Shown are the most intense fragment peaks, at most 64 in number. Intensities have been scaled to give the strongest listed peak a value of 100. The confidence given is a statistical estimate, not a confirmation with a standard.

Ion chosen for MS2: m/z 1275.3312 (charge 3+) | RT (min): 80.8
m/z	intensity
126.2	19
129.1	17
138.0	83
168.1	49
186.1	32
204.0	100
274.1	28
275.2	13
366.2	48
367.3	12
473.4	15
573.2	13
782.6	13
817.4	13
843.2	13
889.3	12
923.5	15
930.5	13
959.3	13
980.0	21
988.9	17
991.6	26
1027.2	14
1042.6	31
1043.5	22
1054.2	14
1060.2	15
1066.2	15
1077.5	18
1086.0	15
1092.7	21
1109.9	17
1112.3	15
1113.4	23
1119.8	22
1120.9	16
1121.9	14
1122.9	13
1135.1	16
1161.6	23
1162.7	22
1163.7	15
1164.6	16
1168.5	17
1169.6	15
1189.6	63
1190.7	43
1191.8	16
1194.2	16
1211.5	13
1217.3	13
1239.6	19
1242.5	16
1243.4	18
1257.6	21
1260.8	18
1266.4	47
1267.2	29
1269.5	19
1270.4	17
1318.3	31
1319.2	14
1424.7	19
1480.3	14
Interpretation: RTVAAPSVFIFPPSDEQLKSGTASVVCLLNNFYPR
ID confidence: 50%
Close rivals: another sequence or form, probability 50%
Measured neutral mass: 3822.972 Da
Fragment matches: 129.1: a(1), 782.6: b(8), 923.5: y(7), 991.6: y(18)++, 1042.6: b(10) or b(19)++, 1086.0: b(20)++, 1189.6: b(11), 1190.7: b(11) M+1, 1260.8: y(23)-H2O++, 1318.3: y(24)++, 1424.7: y(12)

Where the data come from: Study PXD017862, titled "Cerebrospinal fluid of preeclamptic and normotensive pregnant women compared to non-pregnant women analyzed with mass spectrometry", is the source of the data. The biological material was derived from Homo sapiens. Conditions of this sample: material: cerebrospinal fluid; clinical group: non-pregnant. Digestion protease: trypsin. The fragmentation method was HCD, and the measurements were made on Orbitrap Fusion Lumos. MS2 resolution: low (0.5 m/z tolerance).